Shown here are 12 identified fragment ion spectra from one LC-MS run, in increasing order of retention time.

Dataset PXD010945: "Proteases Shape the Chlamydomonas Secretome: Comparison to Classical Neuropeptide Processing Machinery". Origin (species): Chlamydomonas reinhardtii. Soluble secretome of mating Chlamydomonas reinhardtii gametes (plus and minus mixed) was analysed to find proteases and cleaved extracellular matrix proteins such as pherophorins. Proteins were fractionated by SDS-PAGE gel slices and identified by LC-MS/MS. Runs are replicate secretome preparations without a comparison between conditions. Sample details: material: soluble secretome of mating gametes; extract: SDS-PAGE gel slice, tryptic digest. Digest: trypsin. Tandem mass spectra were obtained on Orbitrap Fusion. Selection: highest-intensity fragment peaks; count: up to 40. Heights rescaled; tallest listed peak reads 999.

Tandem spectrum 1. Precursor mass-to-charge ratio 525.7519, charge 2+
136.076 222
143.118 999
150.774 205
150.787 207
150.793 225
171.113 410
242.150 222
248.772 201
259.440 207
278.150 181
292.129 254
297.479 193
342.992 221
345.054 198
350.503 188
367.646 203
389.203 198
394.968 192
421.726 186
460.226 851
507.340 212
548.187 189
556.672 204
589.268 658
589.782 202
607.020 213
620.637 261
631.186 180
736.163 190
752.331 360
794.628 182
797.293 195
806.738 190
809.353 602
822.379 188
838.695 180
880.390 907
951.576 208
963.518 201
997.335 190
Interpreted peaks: [(460.226, "y6"), (589.268, "y7"), (752.331, "y8"), (809.353, "y9"), (880.390, "y10"), (171.113, "b2"), (242.150, "b3"), (143.118, "a2"), (292.129, "internal AGY"), (136.076, "immonium Y")]
Best match: AVAGYEGGGGGR (confidence 0.90)
Molecular formula: C43H67N15O16 | Monoisotopic mass: 1049.4890 Da | Stretches of unproven order: A1-V2, G7-R12

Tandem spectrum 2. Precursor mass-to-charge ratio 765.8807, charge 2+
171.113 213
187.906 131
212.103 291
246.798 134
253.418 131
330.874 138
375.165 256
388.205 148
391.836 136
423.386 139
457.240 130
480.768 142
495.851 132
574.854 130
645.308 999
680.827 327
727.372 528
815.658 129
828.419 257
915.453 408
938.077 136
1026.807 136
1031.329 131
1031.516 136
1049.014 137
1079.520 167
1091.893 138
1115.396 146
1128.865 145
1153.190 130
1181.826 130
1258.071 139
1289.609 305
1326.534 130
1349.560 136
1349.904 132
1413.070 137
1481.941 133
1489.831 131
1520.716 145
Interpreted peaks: [(727.372, "y7"), (828.419, "y8"), (915.453, "y9"), (1289.609, "y12"), (645.308, "y12^2"), (680.827, "y13^2"), (171.113, "b2"), (375.165, "internal PNY")]
Best match: VAAPNYSTPGTEAPR (confidence 0.90)
Molecular formula: C66H103N19O23 | Monoisotopic mass: 1529.7474 Da | Stretches of unproven order: V1-A2, P4-Y6, P9-R15

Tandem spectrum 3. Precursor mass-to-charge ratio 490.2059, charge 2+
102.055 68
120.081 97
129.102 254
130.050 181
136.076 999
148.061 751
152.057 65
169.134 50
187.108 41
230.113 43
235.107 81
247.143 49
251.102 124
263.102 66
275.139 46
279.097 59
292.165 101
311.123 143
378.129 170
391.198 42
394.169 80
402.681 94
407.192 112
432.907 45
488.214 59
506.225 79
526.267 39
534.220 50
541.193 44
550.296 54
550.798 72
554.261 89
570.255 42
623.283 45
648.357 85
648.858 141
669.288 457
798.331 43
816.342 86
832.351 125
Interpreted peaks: [(148.061, "y1"), (311.123, "y2"), (816.342, "y6"), (292.165, "b2"), (407.192, "b3"), (554.261, "b4"), (669.288, "b5"), (832.351, "b6"), (130.050, "y1-H2O"), (798.331, "y6-H2O"), (275.139, "b2-NH3"), (526.267, "a4"), (235.107, "internal DF-CO"), (251.102, "internal DY-CO"), (263.102, "internal DF"), (279.097, "internal DY"), (378.129, "internal DFD"), (391.198, "internal KDF"), (506.225, "internal KDFD"), (541.193, "internal DFDY"), (102.055, "immonium E"), (120.081, "immonium F"), (136.076, "immonium Y")]
Best match: YKDFDYE (confidence 0.99)
Molecular formula: C46H58N8O16 | Monoisotopic mass: 978.3971 Da | Stretches of unproven order: none

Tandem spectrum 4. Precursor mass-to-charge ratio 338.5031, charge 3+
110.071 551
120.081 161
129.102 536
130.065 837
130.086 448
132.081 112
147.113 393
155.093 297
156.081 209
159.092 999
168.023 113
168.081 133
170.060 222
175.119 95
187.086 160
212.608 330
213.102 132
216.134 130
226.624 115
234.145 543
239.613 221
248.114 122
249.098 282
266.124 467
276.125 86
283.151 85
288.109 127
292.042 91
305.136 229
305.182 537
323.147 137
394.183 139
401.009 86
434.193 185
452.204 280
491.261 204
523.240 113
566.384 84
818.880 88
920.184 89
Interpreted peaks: [(147.113, "y1"), (234.145, "y2"), (305.182, "y3"), (491.261, "y4"), (266.124, "b2"), (452.204, "b3"), (523.240, "b4"), (129.102, "y1-H2O"), (130.086, "y1-NH3"), (216.134, "y2-H2O"), (248.114, "b2-H2O"), (249.098, "b2-NH3"), (110.071, "immonium H"), (159.092, "immonium W")]
Best match: HQWAWASK (confidence 0.99)
Molecular formula: C48H64N14O11 | Monoisotopic mass: 1012.4879 Da | Stretches of unproven order: H1-Q2

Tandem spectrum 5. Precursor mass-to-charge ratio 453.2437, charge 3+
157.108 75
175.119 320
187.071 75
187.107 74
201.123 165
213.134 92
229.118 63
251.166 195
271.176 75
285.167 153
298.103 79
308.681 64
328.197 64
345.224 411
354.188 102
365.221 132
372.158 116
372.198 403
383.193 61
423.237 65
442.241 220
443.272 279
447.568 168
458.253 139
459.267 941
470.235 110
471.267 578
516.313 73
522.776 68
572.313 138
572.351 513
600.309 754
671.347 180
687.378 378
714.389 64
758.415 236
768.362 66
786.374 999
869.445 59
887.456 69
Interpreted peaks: [(175.119, "y1"), (687.378, "y5"), (758.415, "y6"), (423.237, "y7^2"), (522.776, "y9^2"), (600.309, "b6"), (671.347, "b7"), (157.108, "y1-H2O"), (285.167, "y2-H2O"), (447.568, "precursor-NH3^3")]
Best match: LAEAQSAVERQR (confidence 0.90)
Molecular formula: C55H96N20O20 | Monoisotopic mass: 1356.7110 Da | Stretches of unproven order: L1-E3, A4-Q5, V8-Q11

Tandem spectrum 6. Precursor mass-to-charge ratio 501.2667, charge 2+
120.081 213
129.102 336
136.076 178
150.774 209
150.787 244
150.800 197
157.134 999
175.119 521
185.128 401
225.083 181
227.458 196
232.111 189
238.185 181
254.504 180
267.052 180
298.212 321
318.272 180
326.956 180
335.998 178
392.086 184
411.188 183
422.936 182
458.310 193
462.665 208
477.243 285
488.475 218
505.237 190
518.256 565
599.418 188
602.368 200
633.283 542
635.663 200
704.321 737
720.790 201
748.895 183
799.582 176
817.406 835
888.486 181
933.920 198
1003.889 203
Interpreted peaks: [(175.119, "y1"), (518.256, "y4"), (633.283, "y5"), (704.321, "y6"), (817.406, "y7"), (185.128, "b2"), (298.212, "b3"), (157.134, "a2")]
Best match: AILADVEDR (confidence 0.99)
Molecular formula: C42H72N12O16 | Monoisotopic mass: 1000.5189 Da | Stretches of unproven order: A1-I2, V6-D8

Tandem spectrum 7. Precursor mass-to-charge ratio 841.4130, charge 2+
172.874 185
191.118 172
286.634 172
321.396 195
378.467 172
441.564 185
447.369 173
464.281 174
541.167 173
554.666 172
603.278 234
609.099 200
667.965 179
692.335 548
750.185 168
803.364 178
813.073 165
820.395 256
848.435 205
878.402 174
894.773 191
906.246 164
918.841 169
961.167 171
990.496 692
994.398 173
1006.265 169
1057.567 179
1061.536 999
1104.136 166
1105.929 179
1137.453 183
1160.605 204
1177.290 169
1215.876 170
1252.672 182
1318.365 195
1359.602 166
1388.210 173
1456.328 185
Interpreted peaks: [(820.395, "y7"), (1061.536, "y10"), (1160.605, "y11"), (990.496, "b10"), (803.364, "y7-NH3"), (603.278, "b6-H2O"), (191.118, "a2")]
Best match: AFTDSVAGLQPYDAAR (confidence 0.90)
Molecular formula: C74H112N20O25 | Monoisotopic mass: 1680.8107 Da | Stretches of unproven order: A1-S5, A7-L9, P11-R16

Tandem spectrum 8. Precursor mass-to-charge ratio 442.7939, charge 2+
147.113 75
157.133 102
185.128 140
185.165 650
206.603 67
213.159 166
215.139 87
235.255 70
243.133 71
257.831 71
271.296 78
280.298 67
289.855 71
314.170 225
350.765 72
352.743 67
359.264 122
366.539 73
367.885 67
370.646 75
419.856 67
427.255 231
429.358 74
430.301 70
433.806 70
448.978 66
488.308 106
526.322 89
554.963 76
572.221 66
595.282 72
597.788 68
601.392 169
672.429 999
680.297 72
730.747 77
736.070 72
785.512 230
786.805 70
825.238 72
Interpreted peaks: [(147.113, "y1"), (359.264, "y3"), (488.308, "y4"), (601.392, "y5"), (672.429, "y6"), (785.512, "y7"), (213.159, "b2"), (526.322, "b5"), (185.165, "a2"), (157.133, "internal LA-CO"), (185.128, "internal LA"), (215.139, "internal LE-CO"), (243.133, "internal LE"), (314.170, "internal ALE"), (427.255, "internal LALE")]
Best match: VLALELVK (confidence 0.99)
Molecular formula: C42H77N9O11 | Monoisotopic mass: 883.5743 Da | Stretches of unproven order: L6-V7

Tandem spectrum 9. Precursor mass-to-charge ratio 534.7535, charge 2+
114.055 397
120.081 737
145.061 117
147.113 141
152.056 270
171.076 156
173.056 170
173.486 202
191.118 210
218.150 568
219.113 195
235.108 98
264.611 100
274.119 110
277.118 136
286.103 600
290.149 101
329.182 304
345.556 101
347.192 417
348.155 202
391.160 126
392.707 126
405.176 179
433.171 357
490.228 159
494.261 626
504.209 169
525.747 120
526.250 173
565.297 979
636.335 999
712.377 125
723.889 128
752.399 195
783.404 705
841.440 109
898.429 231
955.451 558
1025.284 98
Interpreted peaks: [(147.113, "y1"), (218.150, "y2"), (347.192, "y3"), (494.261, "y4"), (565.297, "y5"), (636.335, "y6"), (783.404, "y7"), (898.429, "y8"), (955.451, "y9"), (114.055, "b1"), (171.076, "b2"), (286.103, "b3"), (433.171, "b4"), (504.209, "b5"), (329.182, "y3-H2O"), (405.176, "a4"), (525.747, "precursor-H2O^2"), (145.061, "internal GD-CO"), (173.056, "internal GD"), (191.118, "internal FA-CO"), (219.113, "internal FA"), (277.118, "internal FE"), (290.149, "internal FAA"), (348.155, "internal AFE"), (391.160, "internal GDFA"), (120.081, "immonium F")]
Best match: (ac)-AGDFAAFEAK (confidence 0.99)
Molecular formula: C49H69N11O16 | Monoisotopic mass: 1067.4924 Da | Stretches of unproven order: none

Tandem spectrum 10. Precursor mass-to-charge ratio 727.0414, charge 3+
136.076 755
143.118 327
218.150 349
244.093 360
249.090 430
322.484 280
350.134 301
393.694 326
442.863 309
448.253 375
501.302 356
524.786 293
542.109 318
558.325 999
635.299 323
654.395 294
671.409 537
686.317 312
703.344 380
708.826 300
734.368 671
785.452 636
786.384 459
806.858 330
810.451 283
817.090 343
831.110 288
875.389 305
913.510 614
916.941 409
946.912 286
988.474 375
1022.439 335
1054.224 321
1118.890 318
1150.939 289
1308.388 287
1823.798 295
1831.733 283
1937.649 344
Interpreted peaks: [(218.150, "y2"), (501.302, "y5"), (558.325, "y6"), (671.409, "y7"), (785.452, "y8"), (913.510, "y9"), (249.090, "b2"), (703.344, "b6"), (448.253, "y9-H2O^2"), (686.317, "b6-NH3"), (786.384, "b7-H2O"), (350.134, "internal YEG"), (136.076, "immonium Y")]
Best match: M(ox)TVQNLTYEGLQNLGPSVAK (confidence 0.90)
Molecular formula: C94H155N25O32S | Monoisotopic mass: 2178.0991 Da | Stretches of unproven order: M1-T2, V3-L6, T7-L11, P16-V18, A19-K20

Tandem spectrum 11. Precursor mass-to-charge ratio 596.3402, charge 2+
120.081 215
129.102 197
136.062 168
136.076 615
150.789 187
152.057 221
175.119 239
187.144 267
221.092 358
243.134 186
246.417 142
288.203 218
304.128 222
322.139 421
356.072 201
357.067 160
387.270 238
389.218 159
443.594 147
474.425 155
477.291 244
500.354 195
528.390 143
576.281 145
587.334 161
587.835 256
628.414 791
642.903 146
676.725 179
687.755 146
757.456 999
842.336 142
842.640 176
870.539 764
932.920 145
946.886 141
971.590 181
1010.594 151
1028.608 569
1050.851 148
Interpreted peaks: [(175.119, "y1"), (288.203, "y2"), (387.270, "y3"), (500.354, "y4"), (628.414, "y5"), (757.456, "y6"), (870.539, "y7"), (971.590, "y8"), (1028.608, "y9"), (221.092, "b2"), (322.139, "b3"), (477.291, "y8-H2O^2"), (1010.594, "y9-H2O"), (304.128, "b3-H2O"), (587.334, "precursor-H2O^2"), (243.134, "internal LE"), (136.076, "immonium Y")]
Best match: YGTLEQLVLR (confidence 0.99)
Molecular formula: C54H90N14O16 | Monoisotopic mass: 1190.6659 Da | Stretches of unproven order: none

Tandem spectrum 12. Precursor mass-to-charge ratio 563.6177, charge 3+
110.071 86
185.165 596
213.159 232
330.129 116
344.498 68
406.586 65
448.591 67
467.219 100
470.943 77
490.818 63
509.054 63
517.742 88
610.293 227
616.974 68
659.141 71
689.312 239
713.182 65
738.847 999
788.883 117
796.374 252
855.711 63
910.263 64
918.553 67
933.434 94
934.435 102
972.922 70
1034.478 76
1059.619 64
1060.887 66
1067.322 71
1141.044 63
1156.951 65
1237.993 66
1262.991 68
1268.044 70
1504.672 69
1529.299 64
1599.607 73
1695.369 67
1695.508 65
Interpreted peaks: [(610.293, "y5"), (796.374, "y6"), (933.434, "y7"), (467.219, "y7^2"), (1034.478, "y8"), (517.742, "y8^2"), (689.312, "y11^2"), (738.847, "y12^2"), (213.159, "b2"), (185.165, "a2"), (330.129, "internal VDD"), (110.071, "immonium H"), (934.435, "y7 iso1")]
Best match: LVVDDITHWASNYR (confidence 0.90)
Molecular formula: C76H113N21O23 | Monoisotopic mass: 1687.8318 Da | Stretches of unproven order: L1-V2, D4-I6, A10-R14